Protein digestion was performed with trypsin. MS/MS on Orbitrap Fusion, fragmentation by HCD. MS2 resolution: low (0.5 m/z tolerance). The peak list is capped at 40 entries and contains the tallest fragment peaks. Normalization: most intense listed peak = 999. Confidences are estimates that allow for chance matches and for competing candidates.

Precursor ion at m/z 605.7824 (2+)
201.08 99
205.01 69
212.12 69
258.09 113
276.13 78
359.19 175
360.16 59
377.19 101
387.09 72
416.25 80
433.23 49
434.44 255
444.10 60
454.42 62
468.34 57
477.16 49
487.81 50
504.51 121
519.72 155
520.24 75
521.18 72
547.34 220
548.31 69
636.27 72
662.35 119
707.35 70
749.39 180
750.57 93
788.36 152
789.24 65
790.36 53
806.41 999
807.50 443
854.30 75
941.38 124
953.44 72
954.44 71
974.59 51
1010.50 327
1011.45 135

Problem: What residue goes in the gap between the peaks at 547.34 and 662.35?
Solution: It works out to 115.01, which fits aspartate (D) (residue mass 115.03).

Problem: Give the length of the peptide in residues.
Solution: Residue count: 12.

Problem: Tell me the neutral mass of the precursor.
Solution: Result 1209.550 Da; calc: (m/z − 1.00728) × 2.

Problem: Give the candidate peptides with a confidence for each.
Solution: EAGFGSDIGTEK
Confidence: very strong

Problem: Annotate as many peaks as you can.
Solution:
201.08	b2
258.09	b3
276.13	y2
359.19	y3-H2O
377.19	y3
387.09	b4-H2O
416.25	y4-H2O
444.10	b5-H2O
477.16	y9++
547.34	y5
548.31	y5 M+1
636.27	a7
662.35	y6
749.39	y7
750.57	y7 M+1
788.36	y8-H2O
789.24	y8-H2O M+1
806.41	y8
807.50	y8 M+1
953.44	y9
1010.50	y10
1011.45	y10 M+1